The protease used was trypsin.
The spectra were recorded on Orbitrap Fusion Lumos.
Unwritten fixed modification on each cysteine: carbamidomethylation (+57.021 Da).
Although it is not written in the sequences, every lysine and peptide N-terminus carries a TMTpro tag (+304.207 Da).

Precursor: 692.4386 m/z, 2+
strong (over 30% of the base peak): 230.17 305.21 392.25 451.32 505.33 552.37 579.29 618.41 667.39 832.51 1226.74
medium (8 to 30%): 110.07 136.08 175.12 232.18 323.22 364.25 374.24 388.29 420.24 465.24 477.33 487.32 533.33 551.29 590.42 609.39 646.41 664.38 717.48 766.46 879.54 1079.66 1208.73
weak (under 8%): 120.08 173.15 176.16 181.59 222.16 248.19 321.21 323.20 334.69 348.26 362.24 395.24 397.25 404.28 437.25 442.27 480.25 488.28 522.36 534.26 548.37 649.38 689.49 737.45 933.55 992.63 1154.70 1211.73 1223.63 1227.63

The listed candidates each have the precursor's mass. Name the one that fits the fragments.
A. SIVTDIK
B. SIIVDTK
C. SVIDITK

Answer: B

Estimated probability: 99%
Labelled peaks: 305.21 [intact tag]; 364.25 [a1]; 392.25 [b1]; 451.32 [y1]; 477.33 [a2]; 487.32 [b2-H2O]; 505.33 [b2]; 552.37 [y2]; 590.42 [a3]; 618.41 [b3]; 649.38 [y3-H2O]; 667.39 [y3]; 689.49 [a4]; 717.48 [b4]; 766.46 [y4]; 832.51 [b5]; 879.54 [y5]; 933.55 [b6]; 992.63 [y6]